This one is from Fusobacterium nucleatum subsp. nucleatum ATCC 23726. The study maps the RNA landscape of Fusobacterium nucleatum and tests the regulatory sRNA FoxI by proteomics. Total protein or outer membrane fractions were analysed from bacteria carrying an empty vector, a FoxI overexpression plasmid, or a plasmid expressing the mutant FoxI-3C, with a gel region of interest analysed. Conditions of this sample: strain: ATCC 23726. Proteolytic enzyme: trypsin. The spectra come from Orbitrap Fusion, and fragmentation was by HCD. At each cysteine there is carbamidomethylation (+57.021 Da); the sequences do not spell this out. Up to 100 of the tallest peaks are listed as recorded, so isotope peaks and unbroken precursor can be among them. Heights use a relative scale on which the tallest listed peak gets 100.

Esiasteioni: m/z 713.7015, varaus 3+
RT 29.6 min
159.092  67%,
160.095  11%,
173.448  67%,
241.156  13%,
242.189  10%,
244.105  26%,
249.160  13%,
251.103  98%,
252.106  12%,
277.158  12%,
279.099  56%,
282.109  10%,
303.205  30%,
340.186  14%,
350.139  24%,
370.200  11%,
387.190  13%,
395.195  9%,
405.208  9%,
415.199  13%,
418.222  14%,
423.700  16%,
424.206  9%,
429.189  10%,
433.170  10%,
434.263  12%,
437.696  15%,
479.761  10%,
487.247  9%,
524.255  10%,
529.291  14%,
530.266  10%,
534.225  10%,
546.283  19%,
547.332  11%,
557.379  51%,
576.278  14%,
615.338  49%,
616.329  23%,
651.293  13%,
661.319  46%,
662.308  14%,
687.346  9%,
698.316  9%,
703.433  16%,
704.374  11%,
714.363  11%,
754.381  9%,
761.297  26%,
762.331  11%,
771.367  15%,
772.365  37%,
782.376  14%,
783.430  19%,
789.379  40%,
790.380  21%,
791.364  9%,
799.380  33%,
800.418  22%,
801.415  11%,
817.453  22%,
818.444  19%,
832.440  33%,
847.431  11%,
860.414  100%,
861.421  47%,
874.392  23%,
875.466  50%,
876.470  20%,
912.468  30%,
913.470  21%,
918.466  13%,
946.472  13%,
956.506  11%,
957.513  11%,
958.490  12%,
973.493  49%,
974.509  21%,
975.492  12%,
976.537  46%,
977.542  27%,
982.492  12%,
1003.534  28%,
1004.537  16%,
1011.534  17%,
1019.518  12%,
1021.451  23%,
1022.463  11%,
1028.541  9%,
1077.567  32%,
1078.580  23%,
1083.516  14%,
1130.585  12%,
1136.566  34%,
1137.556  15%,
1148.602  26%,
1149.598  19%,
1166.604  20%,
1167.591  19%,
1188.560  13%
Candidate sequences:
1) IKYQGNIWYLAQDENGVK - very strong
Modifications: none | Formula: C98H147N25O29 | Precursor error: +1.4 ppm | Bond coverage: 10 of 17 | Measured neutral mass: 2138.083 Da | Order not shown by the fragments: I1-K2, Y3-N6, E14-N15, G16-K18
Ion assignments: 159.092 is Imm-W, 160.095 is Imm-W isotope, 242.189 is b2, 303.205 is y3, 395.195 is y7^2+, 487.247 is y9^2+, 546.283 is y5, 661.319 is y6, 687.346 is b6-NH3, 704.374 is b6, 771.367 is y7-H2O, 772.365 is y7-NH3, 789.379 is y7, 790.380 is y7 isotope, 800.418 is b7-NH3, 801.415 is b7-NH3 isotope, 817.453 is b7, 860.414 is y8, 861.421 is y8 isotope, 973.493 is y9, 1003.534 is b8, 1004.537 is b8 isotope, 1136.566 is y10, 1148.602 is b9-H2O, 1149.598 is b9-H2O isotope, 1166.604 is b9